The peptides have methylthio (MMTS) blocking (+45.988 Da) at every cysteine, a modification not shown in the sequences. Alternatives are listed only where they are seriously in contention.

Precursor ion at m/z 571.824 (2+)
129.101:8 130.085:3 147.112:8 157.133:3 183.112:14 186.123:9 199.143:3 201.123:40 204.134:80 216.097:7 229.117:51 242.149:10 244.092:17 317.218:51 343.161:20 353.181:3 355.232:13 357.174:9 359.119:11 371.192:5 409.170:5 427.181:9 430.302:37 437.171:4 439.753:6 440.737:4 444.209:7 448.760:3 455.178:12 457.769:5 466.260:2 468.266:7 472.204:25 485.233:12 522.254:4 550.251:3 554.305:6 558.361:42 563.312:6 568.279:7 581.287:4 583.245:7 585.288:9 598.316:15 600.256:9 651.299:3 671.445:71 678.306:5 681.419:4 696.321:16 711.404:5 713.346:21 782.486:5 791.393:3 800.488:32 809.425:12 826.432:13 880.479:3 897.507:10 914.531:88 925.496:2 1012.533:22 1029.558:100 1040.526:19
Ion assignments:
129.101: y1-H2O
130.085: y1-NH3
147.112: y1
186.123: y2-H2O
201.123: a2
204.134: y2
216.097: int(NE-CO)
229.117: b2
242.149: int(LQ)
244.092: int(NE)
317.218: y3
343.161: b3
353.181: int(ELQ-H2O)
355.232: int(LQI)
357.174: int(NEL)
359.119: int(DNE)
371.192: int(ELQ)
430.302: y4
444.209: a4
448.760: y8-H2O²⁺
455.178: b4-NH3
457.769: y8²⁺
472.204: b4
485.233: int(NELQ)
558.361: y5
563.312: p-NH3²⁺
585.288: b5
671.445: y6
696.321: b6-NH3
713.346: b6
800.488: y7
826.432: b7
897.507: y8-NH3
914.531: y8
1012.533: y9-NH3
1029.558: y9
What it could be:
#1 LDNELQIIGK: 0.99
PTMs: none; Explained intensity: 84%; Observed mass: 1141.633 Da

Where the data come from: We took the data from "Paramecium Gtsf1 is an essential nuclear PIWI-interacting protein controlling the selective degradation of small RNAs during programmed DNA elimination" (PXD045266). The sample was taken from Paramecium triaurelia. Enzyme: trypsin. Mass spectrometer: LTQ Orbitrap Elite.